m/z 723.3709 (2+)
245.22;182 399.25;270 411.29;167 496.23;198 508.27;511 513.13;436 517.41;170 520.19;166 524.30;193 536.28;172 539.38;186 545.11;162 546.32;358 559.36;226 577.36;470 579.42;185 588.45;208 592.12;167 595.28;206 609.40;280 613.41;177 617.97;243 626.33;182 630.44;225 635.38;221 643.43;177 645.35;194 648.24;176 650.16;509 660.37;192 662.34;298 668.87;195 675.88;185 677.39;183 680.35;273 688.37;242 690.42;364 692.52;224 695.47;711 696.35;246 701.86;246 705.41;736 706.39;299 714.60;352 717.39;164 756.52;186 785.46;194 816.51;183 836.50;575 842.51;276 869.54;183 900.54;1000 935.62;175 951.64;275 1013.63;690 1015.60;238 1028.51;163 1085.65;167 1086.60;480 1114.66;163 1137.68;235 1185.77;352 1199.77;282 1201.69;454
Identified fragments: 245.22 -> b2, 508.27 -> y9^2, 520.19 -> y4, 546.32 -> b5, 559.36 -> y5-H2O, 577.36 -> y5, 643.43 -> b6, 650.16 -> y12^2, 690.42 -> y6, 714.60 -> p-H2O^2, 756.52 -> b7, 785.46 -> y7-H2O, 869.54 -> b8, 900.54 -> y8, 1015.60 -> y9, 1114.66 -> y10, 1201.69 -> y11
Leading candidate: FPSVDPILGPEM[+15.9949]K
Probability correct: 99%
PTMs: oxidation on M12 | Theoretical neutral mass: 1444.7272 Da | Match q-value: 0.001 | Stretches of unproven order: P10-K13

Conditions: Recorded for this sample: run type: fraction series; organism: Candidatus Nanohaloarchaeum antarcticus with Halorubrum lacusprofundi (enrichment co-culture); material: cells (whole cell protein extract); extract: SDS-PAGE gel slice, in-gel trypsin digest; fraction: gel slice 175-315 kDa. Digestion of the proteins employed trypsin. The mass spectrometer was Orbitrap Fusion Lumos. Fragment masses are of low resolution, good to about 0.5 m/z.